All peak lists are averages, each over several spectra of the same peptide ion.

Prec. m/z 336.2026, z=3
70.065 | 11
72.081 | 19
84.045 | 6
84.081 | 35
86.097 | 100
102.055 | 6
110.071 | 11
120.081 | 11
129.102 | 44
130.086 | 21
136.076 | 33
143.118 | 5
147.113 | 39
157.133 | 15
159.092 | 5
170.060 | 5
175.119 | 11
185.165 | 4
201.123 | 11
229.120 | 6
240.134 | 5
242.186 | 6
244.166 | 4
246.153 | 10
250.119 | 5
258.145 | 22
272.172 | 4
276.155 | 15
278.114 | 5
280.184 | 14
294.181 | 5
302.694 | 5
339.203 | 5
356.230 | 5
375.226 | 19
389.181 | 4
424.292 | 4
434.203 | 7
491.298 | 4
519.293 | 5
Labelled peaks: 147.113 = y1 +K | 276.155 = y2 +E | 375.226 = y3 +V | 242.186 = b2 +LK | 356.230 = b3 +N | 519.293 = b4 +Y | 129.102 = y1-H2O | 130.086 = y1-NH3 | 258.145 = y2-H2O | 339.203 = b3-NH3 | 491.298 = a4 | 201.123 = int. VE-CO | 229.120 = int. VE | 250.119 = int. NY-CO | 278.114 = int. NY | 72.081 = imm V | 84.045 = imm E-H2O | 84.081 = imm K-NH3 | 86.097 = imm L/I | 102.055 = imm E | 136.076 = imm Y
Rank 1: LKNYLVEK (confidence 99%)
Modifications: none
Molecular formula: C47H79N11O13
Bond coverage: 6 of 7

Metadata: The biological material was derived from Escherichia coli. Precursor fragmentation: HCD.